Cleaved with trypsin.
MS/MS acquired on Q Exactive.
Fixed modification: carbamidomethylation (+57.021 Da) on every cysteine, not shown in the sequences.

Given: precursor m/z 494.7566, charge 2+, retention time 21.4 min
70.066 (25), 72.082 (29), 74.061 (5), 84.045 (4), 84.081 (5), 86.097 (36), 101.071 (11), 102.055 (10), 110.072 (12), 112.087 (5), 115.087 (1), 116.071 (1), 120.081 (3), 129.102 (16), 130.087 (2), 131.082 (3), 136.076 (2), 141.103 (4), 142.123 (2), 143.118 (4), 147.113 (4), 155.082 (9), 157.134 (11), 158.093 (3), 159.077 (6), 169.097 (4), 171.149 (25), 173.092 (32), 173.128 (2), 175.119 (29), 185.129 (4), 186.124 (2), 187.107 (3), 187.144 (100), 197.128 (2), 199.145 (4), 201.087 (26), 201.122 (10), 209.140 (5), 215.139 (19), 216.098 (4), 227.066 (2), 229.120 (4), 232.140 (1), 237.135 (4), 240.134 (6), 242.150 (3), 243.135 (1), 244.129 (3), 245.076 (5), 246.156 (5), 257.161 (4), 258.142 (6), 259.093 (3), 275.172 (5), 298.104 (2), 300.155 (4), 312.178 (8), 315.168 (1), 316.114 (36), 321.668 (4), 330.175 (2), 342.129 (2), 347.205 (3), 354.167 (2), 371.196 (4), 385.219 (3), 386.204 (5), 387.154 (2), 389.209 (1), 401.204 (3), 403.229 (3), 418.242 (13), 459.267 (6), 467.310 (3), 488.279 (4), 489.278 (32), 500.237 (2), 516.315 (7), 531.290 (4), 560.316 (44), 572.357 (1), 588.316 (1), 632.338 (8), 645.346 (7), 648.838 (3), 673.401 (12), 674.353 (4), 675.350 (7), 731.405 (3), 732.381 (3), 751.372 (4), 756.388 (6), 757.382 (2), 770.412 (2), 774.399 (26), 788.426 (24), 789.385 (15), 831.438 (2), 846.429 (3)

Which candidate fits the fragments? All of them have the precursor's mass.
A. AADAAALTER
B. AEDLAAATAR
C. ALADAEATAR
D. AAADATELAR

Answer: B, AEDLAAATAR.

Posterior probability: 99%
Peak annotations:
T immonium: 74.061
E-H2O immonium: 84.045
L/I immonium: 86.097
E immonium: 102.055
R-NH3 immonium: 112.087
y1-NH3: 158.093
a2: 173.092
y1: 175.119
b2: 201.087
internal AAT: 244.129
y2: 246.156
b3-H2O: 298.104
internal DLA: 300.155
b3: 316.114
y3-NH3: 330.175
y3: 347.205
internal DLAA: 371.196
y8-NH3 2+: 386.204
y4: 418.242
y5: 489.278
b5: 500.237
y6: 560.316
y7: 673.401
y8-H2O: 770.412
y8: 788.426
Further peaks fit a co-eluting peptide: SAGVSGLGEGR [z=2] - b2 159.077, b3 216.098, y2 232.140, b4 315.168, y5 531.290, y9 831.438